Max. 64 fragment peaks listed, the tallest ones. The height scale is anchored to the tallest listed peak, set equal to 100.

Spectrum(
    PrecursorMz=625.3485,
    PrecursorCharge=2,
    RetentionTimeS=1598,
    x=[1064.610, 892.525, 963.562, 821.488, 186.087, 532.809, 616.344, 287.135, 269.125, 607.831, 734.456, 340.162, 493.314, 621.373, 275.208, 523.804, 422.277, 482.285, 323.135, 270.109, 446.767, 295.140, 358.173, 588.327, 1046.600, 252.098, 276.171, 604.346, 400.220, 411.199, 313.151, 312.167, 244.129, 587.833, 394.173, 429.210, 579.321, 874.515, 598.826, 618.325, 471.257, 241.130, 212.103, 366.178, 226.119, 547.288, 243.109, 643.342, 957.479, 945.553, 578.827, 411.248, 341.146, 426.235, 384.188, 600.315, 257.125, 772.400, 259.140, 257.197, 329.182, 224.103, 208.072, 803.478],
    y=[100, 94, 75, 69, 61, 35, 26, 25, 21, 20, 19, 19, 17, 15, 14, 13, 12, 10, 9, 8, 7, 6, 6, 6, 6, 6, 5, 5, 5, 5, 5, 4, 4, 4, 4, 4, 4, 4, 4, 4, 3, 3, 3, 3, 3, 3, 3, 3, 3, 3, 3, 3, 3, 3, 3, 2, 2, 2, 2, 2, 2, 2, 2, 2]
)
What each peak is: [(275.21, "y2"), (422.28, "y3"), (493.31, "y4"), (621.37, "y5"), (734.46, "y6"), (821.49, "y7"), (411.25, "y7++"), (892.53, "y8"), (446.77, "y8++"), (963.56, "y9"), (482.29, "y9++"), (1064.61, "y10"), (532.81, "y10++"), (186.09, "b2"), (287.14, "b3"), (358.17, "b4"), (429.21, "b5"), (257.20, "y2-H2O"), (604.35, "y5-NH3"), (803.48, "y7-H2O"), (874.52, "y8-H2O"), (945.55, "y9-H2O"), (1046.60, "y10-H2O"), (523.80, "y10-H2O++"), (587.83, "y11-H2O++"), (588.33, "y11-NH3++"), (269.13, "b3-H2O"), (270.11, "b3-NH3"), (340.16, "b4-H2O"), (341.15, "b4-NH3"), (411.20, "b5-H2O"), (957.48, "b10-H2O"), (259.14, "a3"), (616.34, "prec-H2O++"), (226.12, "internal TAA-H2O"), (244.13, "internal TAA"), (276.17, "internal FK"), (329.18, "internal SLQ"), (400.22, "internal ASLQ")]
Match: GQTAASLQAFKK, near certain
Modified residues: none | Error: -0.2 ppm | Intensity explained: 87% | Bond coverage: 9 of 11 | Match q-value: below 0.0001 | Taxon: Chaetomium thermophilum | Observed mass: 1248.682 Da | Order taken from the database: G1-Q2

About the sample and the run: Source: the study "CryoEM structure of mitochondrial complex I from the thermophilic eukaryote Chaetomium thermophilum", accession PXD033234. The sample under study is from Thermochaetoides thermophila. Experimental condition: material: purified mitochondrial complex I. The protein sample was treated with trypsin for digestion. Recorded with HCD fragmentation (instrument: Orbitrap Fusion Lumos).